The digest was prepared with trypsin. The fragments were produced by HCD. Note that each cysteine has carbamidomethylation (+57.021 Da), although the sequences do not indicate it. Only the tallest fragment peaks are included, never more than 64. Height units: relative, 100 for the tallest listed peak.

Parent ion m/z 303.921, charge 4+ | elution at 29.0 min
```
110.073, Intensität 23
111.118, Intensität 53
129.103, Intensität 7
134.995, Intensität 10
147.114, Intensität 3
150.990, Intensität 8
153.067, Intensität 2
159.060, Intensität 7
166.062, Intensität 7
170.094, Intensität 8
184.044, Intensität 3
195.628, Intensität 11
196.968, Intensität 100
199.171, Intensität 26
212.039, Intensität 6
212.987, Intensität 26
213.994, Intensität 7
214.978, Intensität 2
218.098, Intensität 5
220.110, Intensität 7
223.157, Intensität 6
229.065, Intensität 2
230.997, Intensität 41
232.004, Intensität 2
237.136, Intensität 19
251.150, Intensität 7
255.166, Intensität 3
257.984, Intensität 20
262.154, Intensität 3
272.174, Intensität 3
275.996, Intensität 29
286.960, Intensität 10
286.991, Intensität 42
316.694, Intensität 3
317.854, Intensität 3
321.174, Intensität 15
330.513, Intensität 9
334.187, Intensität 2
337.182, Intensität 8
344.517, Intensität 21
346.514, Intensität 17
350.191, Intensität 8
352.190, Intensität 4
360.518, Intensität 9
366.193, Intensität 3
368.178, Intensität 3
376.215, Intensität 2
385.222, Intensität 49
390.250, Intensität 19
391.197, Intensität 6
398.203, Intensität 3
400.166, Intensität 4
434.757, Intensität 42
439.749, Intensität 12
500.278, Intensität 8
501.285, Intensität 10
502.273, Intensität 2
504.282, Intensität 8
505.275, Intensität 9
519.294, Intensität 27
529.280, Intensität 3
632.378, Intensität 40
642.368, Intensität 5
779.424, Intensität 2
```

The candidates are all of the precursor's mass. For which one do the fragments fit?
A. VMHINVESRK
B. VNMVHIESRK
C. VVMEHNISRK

Result: B, VNMVHIESRK. The counts of b and y ions that match are 5 for A, 9 for B and 3 for C.

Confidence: 99%
Fragment matches: 147.114 y1 +K; 390.250 y3 +SR; 195.628 y3^2; 519.294 y4 +E; 632.378 y5 +I; 316.694 y5^2; 385.222 y6^2 +H; 434.757 y7^2 +V; 500.278 y8^2 +M; 129.103 y1-18; 501.285 y4-18; 376.215 y6-18^2; 368.178 internal MVH; 110.073 imm. H